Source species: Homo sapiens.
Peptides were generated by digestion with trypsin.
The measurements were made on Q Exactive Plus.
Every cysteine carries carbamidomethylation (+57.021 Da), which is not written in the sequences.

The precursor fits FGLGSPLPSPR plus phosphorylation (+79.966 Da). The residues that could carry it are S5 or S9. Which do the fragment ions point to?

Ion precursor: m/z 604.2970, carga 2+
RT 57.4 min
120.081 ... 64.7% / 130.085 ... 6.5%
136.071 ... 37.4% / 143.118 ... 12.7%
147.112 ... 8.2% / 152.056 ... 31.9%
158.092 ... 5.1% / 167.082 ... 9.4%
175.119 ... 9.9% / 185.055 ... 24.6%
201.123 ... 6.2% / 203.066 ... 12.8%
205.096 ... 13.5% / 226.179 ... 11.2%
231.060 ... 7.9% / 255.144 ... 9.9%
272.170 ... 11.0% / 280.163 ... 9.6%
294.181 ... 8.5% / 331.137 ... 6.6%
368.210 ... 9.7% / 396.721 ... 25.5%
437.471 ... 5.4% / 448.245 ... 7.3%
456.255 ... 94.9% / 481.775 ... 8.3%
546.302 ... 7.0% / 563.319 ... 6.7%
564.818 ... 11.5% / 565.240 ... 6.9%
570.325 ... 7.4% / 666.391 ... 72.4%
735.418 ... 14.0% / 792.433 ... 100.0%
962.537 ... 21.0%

Ion(s) y4 at 456.255 and y6 at 666.391: match for S5, no match for S9. The location is S5: FGLGS[Phospho]PLPSPR.

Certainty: 99%
Identified fragments: y1 175.119 | y2 272.170 | y4 456.255 | y6 666.391 | b2 205.096 | y1-NH3 158.092 | y2-NH3 255.144 | y7-H3PO4 735.418 | y7-H3PO4²⁺ 368.210 | y8-H3PO4 792.433 | y8-H3PO4²⁺ 396.721 | y10-H3PO4 962.537 | y10-H3PO4²⁺ 481.775 | Imm-F 120.081